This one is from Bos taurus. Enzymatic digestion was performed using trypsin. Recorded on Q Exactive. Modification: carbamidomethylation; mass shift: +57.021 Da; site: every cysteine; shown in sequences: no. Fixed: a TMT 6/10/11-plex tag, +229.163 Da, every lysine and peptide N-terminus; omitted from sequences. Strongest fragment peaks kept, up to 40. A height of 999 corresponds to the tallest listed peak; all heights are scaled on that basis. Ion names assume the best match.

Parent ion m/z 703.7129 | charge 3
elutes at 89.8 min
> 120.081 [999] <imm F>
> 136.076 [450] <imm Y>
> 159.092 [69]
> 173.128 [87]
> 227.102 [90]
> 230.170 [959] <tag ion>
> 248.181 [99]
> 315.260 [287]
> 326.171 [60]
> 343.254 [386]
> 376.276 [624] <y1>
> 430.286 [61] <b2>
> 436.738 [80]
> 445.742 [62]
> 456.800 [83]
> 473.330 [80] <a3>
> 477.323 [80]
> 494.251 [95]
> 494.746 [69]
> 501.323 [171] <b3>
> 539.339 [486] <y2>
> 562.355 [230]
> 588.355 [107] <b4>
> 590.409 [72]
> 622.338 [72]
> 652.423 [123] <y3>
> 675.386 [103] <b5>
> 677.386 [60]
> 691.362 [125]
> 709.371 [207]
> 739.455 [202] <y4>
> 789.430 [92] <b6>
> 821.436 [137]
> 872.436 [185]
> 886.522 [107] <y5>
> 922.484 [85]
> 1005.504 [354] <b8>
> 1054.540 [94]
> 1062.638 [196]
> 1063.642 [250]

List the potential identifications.
SLASSNTDFAFSLYK
Probability: 0.98

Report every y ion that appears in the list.
y1, y2, y3, y4 and y5.

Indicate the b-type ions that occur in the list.
b2, b3, b4, b5, b6 and b8.

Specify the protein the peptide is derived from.
Serpin A3-6 (SERPINA3-6, A2I7N2), residues 45 to 59; the same sequence is also encoded elsewhere (other genes: 4).

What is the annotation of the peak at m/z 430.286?
The signal at m/z 430.286 is annotated b2: the first 2 residues (SL), charge 1+.